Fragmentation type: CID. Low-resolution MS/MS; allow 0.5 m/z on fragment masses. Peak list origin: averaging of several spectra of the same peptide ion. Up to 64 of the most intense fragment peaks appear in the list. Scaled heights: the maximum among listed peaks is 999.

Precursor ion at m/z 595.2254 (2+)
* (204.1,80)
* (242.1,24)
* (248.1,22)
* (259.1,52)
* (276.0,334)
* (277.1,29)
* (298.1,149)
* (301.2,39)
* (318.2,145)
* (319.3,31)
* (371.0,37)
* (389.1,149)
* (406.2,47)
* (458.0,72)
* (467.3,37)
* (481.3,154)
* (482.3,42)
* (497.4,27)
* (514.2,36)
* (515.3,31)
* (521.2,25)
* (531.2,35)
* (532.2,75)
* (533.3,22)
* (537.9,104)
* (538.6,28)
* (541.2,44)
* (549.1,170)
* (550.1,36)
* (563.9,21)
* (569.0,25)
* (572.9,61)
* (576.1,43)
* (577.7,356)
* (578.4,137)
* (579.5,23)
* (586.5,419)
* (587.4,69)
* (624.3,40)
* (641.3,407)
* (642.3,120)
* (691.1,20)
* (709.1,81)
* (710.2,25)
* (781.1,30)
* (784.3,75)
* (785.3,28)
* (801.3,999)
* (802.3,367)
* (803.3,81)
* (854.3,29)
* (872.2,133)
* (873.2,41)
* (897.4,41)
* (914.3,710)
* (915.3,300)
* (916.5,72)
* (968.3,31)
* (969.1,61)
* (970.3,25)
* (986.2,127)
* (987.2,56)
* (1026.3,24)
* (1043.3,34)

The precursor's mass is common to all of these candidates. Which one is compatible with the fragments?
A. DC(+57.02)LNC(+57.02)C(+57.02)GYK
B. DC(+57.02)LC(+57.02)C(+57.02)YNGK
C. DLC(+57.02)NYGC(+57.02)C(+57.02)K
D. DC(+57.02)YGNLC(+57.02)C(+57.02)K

DC(+57.02)LC(+57.02)C(+57.02)YNGK, option B.

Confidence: high
Ions assigned: y2 (204.1), y3 (318.2), y4 (481.3), y5 (641.3), y6 (801.3), y7 (914.3), y8^2 (537.9), b2 (276.0), b3 (389.1), b4 (549.1), b5 (709.1), b6 (872.2), b7 (986.2), b8 (1043.3), y6-NH3 (784.3), y7-NH3 (897.4), b3-H2O (371.0), b4-H2O (531.2), b5-H2O (691.1), b6-H2O (854.3), b7-H2O (968.3), b8-NH3 (1026.3), a2 (248.1), precursor-H2O^2 (586.5), y4 13C (482.3), b4 13C (550.1), y5 13C (642.3), b5 13C (710.2), y6-NH3 13C (785.3), y6 13C (802.3), b6 13C (873.2), y7 13C (915.3), b7 13C (987.2)